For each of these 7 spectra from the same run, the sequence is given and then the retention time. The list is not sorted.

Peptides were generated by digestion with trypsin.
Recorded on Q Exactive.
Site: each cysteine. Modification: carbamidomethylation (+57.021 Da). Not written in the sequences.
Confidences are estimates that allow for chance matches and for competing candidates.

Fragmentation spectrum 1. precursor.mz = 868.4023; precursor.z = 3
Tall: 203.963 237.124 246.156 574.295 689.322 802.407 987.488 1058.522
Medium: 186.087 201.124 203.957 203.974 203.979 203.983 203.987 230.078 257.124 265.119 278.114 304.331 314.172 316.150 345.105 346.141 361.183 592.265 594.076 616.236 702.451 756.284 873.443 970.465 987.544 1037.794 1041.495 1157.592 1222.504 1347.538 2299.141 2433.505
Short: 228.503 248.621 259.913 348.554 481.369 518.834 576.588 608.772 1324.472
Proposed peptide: TYNDDFFESLDVVANALDNVDAR [confident, 99%]
Fragment matches: {"186.087": "AN internal", "201.124": "SL internal", "230.078": "ND internal", "237.124": "a2", "246.156": "y2", "257.124": "ANA internal", "265.119": "b2", "278.114": "YN internal", "314.172": "DVV internal", "316.150": "SLD internal", "345.105": "NDD internal", "361.183": "y3", "574.295": "y5", "689.322": "y6", "756.284": "b6", "802.407": "y7", "873.443": "y8", "970.465": "y9-NH3", "987.488": "y9", "1041.495": "y10-NH3", "1058.522": "y10", "1157.592": "y11", "1347.538": "b11"}
Retention time: 121.0 min

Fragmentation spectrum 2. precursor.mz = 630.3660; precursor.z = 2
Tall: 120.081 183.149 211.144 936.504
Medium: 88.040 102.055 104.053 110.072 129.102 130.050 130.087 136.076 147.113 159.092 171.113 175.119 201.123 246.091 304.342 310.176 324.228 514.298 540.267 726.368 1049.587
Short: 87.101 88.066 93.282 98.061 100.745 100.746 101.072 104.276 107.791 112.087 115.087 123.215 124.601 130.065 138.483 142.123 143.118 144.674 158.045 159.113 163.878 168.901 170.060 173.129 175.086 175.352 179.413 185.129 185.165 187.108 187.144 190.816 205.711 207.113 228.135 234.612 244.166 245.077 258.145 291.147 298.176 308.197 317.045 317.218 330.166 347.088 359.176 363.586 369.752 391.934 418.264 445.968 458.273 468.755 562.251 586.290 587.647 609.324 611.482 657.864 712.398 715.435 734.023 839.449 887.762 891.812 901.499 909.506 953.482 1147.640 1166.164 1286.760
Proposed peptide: IPLPISVTEYK [confident, 99%]
Fragment matches: {"102.055": "imm(E)", "129.102": "y1-H2O", "130.087": "y1-NH3", "136.076": "imm(Y)", "147.113": "y1", "159.113": "SV-CO internal", "173.129": "IS-CO internal", "183.149": "a2", "187.108": "SV internal", "201.123": "IS internal", "211.144": "b2", "298.176": "PIS internal", "308.197": "PLP internal", "310.176": "y2", "324.228": "b3", "330.166": "VTE internal", "468.755": "y8(2+)", "540.267": "y4", "726.368": "y6", "839.449": "y7", "936.504": "y8", "1049.587": "y9"}
Retention time: 75.0 min

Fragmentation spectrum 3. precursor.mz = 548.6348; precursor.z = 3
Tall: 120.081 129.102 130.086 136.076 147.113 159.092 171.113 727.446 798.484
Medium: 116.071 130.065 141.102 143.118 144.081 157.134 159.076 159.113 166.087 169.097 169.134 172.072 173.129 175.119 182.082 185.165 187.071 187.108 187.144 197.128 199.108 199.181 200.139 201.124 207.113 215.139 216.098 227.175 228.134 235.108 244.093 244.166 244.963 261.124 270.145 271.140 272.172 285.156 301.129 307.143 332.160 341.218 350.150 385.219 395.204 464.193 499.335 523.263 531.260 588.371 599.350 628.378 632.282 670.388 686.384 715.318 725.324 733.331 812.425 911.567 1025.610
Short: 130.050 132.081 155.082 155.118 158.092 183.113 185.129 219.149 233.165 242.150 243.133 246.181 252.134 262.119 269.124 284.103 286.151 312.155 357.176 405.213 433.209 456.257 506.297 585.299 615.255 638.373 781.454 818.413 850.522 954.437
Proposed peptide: TPAYWNIAVERPVK [confident, 99%]
Fragment matches: {"129.102": "y1-H2O", "130.086": "y1-NH3", "136.076": "imm(Y)", "147.113": "y1", "159.092": "imm(W)", "171.113": "a2", "199.108": "b2", "242.150": "a3", "246.181": "y2", "252.134": "b3-H2O", "270.145": "b3", "332.160": "PAY internal", "385.219": "VER internal", "405.213": "a4", "433.209": "b4", "456.257": "AVER internal", "464.193": "YWN internal", "499.335": "y4", "628.378": "y5", "632.282": "PAYWN internal", "715.318": "b6-H2O", "727.446": "y6", "733.331": "b6", "781.454": "y7-NH3", "798.484": "y7", "911.567": "y8", "1025.610": "y9"}
Retention time: 66.6 min

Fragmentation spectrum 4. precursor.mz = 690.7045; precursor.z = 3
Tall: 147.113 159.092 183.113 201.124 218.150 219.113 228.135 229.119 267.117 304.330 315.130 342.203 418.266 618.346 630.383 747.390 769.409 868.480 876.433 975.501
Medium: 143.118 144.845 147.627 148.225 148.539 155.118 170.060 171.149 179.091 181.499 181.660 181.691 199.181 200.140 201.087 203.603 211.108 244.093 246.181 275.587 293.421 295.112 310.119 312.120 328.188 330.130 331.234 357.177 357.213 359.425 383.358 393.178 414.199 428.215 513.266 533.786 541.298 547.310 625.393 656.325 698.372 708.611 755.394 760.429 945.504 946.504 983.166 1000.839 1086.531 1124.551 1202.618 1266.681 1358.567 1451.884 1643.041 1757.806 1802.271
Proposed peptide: IDLIDQAVVQVEEAESLAK [confident, 99%]
Fragment matches: {"147.113": "y1", "200.140": "y2-H2O", "201.087": "EA internal", "201.124": "a2", "211.108": "b2-H2O", "218.150": "y2", "228.135": "VQ internal", "229.119": "b2", "244.093": "DQ internal", "312.120": "EEA-H2O internal", "315.130": "DQA internal", "330.130": "EEA internal", "331.234": "y3", "342.203": "b3", "357.177": "IDQ internal", "414.199": "DQAV internal", "418.266": "y4", "428.215": "IDQA internal", "547.310": "y5", "618.346": "y6", "698.372": "b6", "747.390": "y7", "769.409": "b7", "868.480": "b8", "876.433": "y8", "975.501": "y9", "1086.531": "y10-NH3", "1202.618": "y11"}
Retention time: 111.8 min

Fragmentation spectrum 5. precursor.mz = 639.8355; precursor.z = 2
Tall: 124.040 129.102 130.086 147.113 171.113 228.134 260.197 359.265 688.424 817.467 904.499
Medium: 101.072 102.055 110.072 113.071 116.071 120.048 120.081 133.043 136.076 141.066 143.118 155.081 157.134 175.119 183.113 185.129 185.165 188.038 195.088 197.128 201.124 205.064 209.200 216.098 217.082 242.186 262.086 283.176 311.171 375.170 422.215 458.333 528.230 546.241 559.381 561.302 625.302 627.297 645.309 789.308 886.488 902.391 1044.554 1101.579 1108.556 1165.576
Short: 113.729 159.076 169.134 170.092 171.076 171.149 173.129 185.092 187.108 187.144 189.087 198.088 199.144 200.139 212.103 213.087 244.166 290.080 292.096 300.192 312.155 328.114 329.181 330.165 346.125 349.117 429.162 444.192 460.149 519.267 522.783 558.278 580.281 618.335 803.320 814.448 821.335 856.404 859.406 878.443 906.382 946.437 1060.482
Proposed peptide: LGGM(ox)SEETVVLK [confident, 99%]
Fragment matches: {"102.055": "imm(E)", "129.102": "y1-H2O", "130.086": "y1-NH3", "143.118": "a2", "147.113": "y1", "171.113": "b2", "171.149": "VV-CO internal", "173.129": "TV-CO internal", "183.113": "TV-H2O internal", "189.087": "SE-CO internal", "199.144": "VV internal", "200.139": "a3", "201.124": "TV internal", "205.064": "GM(ox) internal", "217.082": "SE internal", "228.134": "b3", "242.186": "y2-H2O", "260.197": "y2", "262.086": "GGM(ox) internal", "292.096": "GM(ox)S internal", "300.192": "TVV internal", "311.171": "b4-CH4SO", "312.155": "ETV-H2O internal", "328.114": "SEE-H2O internal", "330.165": "ETV internal", "346.125": "SEE internal", "349.117": "GGM(ox)S internal", "359.265": "y3", "375.170": "b4", "444.192": "b5-H2O", "458.333": "y4", "559.381": "y5", "688.424": "y6", "803.320": "b8-H2O", "817.467": "y7", "821.335": "b8", "856.404": "b9-CH4SO", "886.488": "y8-H2O", "902.391": "b9-H2O", "904.499": "y8", "1044.554": "y10-CH4SO", "1101.579": "y11-CH4SO", "1108.556": "y10", "1165.576": "y11"}
Retention time: 48.3 min

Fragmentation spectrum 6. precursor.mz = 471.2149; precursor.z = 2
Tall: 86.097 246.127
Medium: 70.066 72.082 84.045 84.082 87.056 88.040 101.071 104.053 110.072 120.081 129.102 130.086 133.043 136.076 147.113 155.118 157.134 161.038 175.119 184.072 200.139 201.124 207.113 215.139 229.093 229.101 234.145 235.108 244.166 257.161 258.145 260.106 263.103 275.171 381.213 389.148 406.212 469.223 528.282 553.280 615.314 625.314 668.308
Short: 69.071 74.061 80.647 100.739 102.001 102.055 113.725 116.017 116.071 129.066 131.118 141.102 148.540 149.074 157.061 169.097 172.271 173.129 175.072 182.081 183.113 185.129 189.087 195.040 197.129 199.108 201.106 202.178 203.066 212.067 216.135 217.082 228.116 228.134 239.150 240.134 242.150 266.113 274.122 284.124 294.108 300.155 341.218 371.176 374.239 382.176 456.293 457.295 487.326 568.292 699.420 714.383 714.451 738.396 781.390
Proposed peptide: CIDFMQK [confident, 99%]
Fragment matches: {"84.045": "imm(Q-NH3)", "84.082": "imm(K-NH3)", "86.097": "imm(L/I)", "88.040": "imm(D)", "101.071": "imm(Q)", "104.053": "imm(M)", "120.081": "imm(F)", "129.102": "y1-H2O", "130.086": "y1-NH3", "133.043": "a1", "147.113": "y1", "235.108": "DF-CO internal", "246.127": "a2", "257.161": "y2-H2O", "258.145": "y2-NH3", "260.106": "MQ internal", "263.103": "DF internal", "274.122": "b2", "275.171": "y2", "389.148": "b3", "406.212": "y3", "553.280": "y4", "668.308": "y5", "781.390": "y6"}
Retention time: 53.1 min

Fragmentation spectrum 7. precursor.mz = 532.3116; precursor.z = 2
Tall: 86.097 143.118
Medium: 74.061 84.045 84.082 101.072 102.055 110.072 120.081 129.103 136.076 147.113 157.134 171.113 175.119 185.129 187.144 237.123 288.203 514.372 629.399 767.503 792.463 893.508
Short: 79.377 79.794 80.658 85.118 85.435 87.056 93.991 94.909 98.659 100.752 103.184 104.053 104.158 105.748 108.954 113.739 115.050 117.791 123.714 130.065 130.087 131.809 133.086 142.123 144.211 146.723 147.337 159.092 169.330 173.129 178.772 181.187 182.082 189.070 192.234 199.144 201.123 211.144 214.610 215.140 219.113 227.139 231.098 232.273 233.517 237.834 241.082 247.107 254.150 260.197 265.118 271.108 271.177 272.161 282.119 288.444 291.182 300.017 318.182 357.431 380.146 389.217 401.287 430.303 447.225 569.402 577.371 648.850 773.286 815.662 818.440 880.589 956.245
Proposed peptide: GLTYDLLIR [confident, 99%]
Fragment matches: {"74.061": "imm(T)", "86.097": "imm(L/I)", "136.076": "imm(Y)", "143.118": "a2", "171.113": "b2", "175.119": "y1", "187.144": "LT-CO internal", "215.140": "LT internal", "237.123": "TY-CO internal", "247.107": "TY-H2O internal", "254.150": "b3-H2O", "265.118": "TY internal", "271.177": "y2-NH3", "272.161": "b3", "288.203": "y2", "380.146": "TYD internal", "401.287": "y3", "514.372": "y4", "629.399": "y5", "792.463": "y6", "893.508": "y7"}
Retention time: 78.1 min